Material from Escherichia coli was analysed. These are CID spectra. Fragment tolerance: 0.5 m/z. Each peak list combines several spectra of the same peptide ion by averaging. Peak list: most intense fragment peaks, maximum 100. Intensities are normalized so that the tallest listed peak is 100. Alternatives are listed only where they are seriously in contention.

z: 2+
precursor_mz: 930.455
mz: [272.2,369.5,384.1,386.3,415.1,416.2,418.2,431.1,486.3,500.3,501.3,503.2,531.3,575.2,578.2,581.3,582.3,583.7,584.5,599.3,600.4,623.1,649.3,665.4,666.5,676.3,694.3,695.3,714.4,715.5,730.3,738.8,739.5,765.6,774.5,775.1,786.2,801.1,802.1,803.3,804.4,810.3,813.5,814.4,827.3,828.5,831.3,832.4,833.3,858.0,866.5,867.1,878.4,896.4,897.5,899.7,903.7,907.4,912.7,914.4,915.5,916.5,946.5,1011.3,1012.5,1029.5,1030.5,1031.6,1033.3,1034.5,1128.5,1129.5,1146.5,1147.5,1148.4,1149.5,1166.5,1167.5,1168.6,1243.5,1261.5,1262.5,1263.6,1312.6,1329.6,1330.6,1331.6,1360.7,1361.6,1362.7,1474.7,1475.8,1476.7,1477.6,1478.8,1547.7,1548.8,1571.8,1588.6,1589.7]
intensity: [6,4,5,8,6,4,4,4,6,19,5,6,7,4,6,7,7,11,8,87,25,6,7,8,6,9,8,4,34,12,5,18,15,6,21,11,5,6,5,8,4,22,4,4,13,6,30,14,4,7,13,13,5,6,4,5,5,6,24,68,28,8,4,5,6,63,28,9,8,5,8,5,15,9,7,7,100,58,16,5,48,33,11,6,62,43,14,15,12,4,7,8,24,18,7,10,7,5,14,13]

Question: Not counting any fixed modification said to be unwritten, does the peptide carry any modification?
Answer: No modifications to list.

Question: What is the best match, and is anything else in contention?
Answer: GALAAFYHDSLDVNNPR (0.99)

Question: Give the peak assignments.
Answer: y2 = 272.2 | y3 = 386.3 | y4 = 500.3 | y5 = 599.3 | y6 = 714.4 | y7 = 827.3 | y8 = 914.4 | y9 = 1029.5 | y10 = 1166.5 | y10²⁺ = 583.7 | y11 = 1329.6 | y11²⁺ = 665.4 | y12 = 1476.7 | y12²⁺ = 738.8 | y13 = 1547.7 | y13²⁺ = 774.5 | y15²⁺ = 866.5 | b5 = 384.1 | b6 = 531.3 | b7 = 694.3 | b8 = 831.3 | b9 = 946.5 | b11 = 1146.5 | b12 = 1261.5 | b13 = 1360.7 | b14 = 1474.7 | b15 = 1588.6 | y5-H2O = 581.3 | y5-NH3 = 582.3 | y8-H2O = 896.4 | y9-NH3 = 1012.5 | y11-NH3 = 1312.6 | b7-H2O = 676.3 | b8-H2O = 813.5 | b11-H2O = 1128.5 | b12-H2O = 1243.5 | a6 = 503.2 | y7-NH3 or y14²⁺ = 810.3 | y4+i = 501.3 | y5+i = 600.4 | b7+i = 695.3 | y6+i = 715.5 | b8+i = 832.4 | y8+i = 915.5 | y9+i = 1030.5 | b11-H2O+i = 1129.5 | b11+i = 1147.5 | y10+i = 1167.5 | b12+i = 1262.5 | y11+i = 1330.6 | b13+i = 1361.6 | b14+i = 1475.8 | y12+i = 1477.6 | y13+i = 1548.8 | b15+i = 1589.7

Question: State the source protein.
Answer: Citrate synthase (gltA, P0ABH7), residues 140 to 156.

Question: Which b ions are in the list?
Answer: b5, b6, b7, b8, b9, b11, b12, b13, b14 and b15.

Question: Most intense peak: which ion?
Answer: Ion y10 is the peak at m/z 1166.5: the last 10 residues (HDSLDVNNPR), charge 1+.